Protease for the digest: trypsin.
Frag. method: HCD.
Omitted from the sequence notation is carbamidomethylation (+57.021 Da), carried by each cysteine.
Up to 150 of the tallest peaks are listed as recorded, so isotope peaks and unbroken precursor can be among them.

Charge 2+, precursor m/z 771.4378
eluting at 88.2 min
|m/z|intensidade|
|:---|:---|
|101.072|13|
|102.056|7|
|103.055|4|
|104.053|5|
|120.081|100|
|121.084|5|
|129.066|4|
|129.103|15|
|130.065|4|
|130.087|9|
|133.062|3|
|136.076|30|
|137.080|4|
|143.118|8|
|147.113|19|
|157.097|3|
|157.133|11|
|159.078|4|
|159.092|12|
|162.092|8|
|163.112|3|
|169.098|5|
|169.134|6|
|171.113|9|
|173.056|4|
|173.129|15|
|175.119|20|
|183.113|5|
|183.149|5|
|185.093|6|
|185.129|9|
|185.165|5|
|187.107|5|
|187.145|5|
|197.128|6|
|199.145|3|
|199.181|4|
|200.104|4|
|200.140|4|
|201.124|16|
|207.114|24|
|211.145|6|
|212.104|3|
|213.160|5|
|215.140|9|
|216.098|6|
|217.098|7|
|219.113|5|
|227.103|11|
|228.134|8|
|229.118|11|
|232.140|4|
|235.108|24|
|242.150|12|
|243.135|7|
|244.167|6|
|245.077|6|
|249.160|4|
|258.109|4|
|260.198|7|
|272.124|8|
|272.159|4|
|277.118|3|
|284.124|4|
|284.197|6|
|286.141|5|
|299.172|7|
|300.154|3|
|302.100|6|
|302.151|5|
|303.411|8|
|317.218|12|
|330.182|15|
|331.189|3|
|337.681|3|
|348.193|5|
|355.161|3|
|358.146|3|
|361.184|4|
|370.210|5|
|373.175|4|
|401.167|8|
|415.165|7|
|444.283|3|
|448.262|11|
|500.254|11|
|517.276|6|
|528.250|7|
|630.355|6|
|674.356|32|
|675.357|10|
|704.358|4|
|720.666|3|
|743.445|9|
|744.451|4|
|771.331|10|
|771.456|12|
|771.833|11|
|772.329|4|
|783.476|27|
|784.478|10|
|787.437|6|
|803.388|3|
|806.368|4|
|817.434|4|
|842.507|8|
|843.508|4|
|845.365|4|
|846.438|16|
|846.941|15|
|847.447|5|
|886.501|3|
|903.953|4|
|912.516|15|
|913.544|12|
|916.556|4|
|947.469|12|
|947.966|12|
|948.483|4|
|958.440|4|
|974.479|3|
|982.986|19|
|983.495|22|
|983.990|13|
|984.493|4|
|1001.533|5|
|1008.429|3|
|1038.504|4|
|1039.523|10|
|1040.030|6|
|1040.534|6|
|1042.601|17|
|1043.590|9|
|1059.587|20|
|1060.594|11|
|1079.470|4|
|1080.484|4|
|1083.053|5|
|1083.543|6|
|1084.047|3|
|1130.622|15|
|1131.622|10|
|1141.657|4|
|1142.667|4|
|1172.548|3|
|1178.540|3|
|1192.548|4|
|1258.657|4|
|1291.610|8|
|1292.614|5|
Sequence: LGIQAFQ[Deamidated]PILVEGR, probability 0.99
Modified residues: deamidation on Q7
Molecular formula: C71H116N18O20
Calculated mass: 1540.8613 Da
Mass error: -0.2 ppm
Share of listed intensity explained: 24%
Backbone bonds with an ion: 9 of 13
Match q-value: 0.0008
Residues the ladder does not order: L1-G2, P8-V11
Matched peaks:
175.119	y_1
232.140	y_2
361.184	y_3
783.476	y_7
912.516	y_8
1059.587	y_9
1130.622	y_10
171.113	b_2
284.197	b_3
143.118	a_2
286.141	int VEG
299.172	int GIQ
370.210	int GIQA
101.072	imm. Q
102.056	imm. E
120.081	imm. F
121.084	imm. F 13C
784.478	y_7 13C
1060.594	y_9 13C
1131.622	y_10 13C